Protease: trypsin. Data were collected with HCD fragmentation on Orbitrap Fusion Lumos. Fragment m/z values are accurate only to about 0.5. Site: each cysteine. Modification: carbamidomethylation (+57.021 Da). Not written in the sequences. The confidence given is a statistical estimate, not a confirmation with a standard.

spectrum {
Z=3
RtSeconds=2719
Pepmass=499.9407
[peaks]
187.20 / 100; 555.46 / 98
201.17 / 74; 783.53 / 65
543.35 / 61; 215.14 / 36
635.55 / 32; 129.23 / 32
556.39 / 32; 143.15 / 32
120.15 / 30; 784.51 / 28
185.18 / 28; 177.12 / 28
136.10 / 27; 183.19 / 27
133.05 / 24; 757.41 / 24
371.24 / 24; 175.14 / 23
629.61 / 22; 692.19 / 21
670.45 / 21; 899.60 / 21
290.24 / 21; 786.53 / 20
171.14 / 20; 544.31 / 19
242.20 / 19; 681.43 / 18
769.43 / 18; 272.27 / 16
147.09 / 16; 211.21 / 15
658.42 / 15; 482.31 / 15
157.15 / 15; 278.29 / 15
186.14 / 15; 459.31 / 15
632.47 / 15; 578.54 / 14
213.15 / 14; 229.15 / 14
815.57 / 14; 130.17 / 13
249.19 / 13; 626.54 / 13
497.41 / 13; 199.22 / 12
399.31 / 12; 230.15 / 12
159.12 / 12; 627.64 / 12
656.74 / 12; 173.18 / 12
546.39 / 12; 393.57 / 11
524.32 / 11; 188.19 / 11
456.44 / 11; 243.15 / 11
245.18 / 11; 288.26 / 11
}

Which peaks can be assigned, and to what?
y1 = 175.14 | y2 = 288.26 | y5 = 543.35 | y6 = 658.42 | y7 = 786.53 | y8 = 899.60 | y10 2+ = 555.46 | y11 2+ = 635.55 | y12 2+ = 692.19 | b2 = 229.15 | y1-H2O = 157.15 | b2-H2O = 211.21 | a2 = 201.17 | y5 isotope = 544.31

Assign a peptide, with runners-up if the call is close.
DICPILKDPSALR
Chance of being right: 0.99

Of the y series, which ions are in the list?
y1, y2, y5, y6, y7, y8, y10, y11 and y12.